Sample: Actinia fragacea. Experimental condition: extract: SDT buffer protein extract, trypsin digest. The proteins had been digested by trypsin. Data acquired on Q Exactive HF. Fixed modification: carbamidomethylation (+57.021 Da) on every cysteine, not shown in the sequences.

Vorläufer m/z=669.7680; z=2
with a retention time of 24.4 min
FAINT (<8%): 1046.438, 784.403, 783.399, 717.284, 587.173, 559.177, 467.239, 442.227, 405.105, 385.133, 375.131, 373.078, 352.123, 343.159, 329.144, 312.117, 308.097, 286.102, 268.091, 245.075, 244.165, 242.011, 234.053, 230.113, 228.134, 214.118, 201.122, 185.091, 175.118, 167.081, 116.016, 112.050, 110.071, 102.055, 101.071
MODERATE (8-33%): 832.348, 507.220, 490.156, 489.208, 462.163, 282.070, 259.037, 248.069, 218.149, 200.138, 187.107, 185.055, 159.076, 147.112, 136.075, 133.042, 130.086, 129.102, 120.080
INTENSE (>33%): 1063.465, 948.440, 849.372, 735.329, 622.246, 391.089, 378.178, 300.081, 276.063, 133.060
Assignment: DCDVNIDECAK
Confidence: near certain, 99%
Mods: only the fixed ones | Mass error: -1.0 ppm | Share of listed intensity explained: 69% | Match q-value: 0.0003 | Measured neutral mass: 1337.521 Da | Residues whose order the peaks leave open: D1-C2
Assignments: {"immonium E": 102.06, "y1-H2O": 129.10, "y1-NH3": 130.09, "immonium C(cam)": 133.04, "y1": 147.11, "y2-H2O": 200.14, "y2-NH3": 201.12, "internal-VN": 214.12, "y2": 218.15, "internal-NI": 228.13, "internal-DE": 245.08, "a2": 248.07, "b2": 276.06, "internal-DVN": 329.14, "internal-NID": 343.16, "b3-H2O": 373.08, "internal-CDV": 375.13, "y3": 378.18, "b3": 391.09, "internal-DEC": 405.11, "internal-DVNI": 442.23, "a4": 462.16, "y4-H2O": 489.21, "b4": 490.16, "y4": 507.22, "b5-NH3": 587.17, "y5": 622.25, "b6": 717.28, "y6": 735.33, "y7-NH3": 832.35, "y7": 849.37, "y8": 948.44, "y9-NH3": 1046.44, "y9": 1063.47}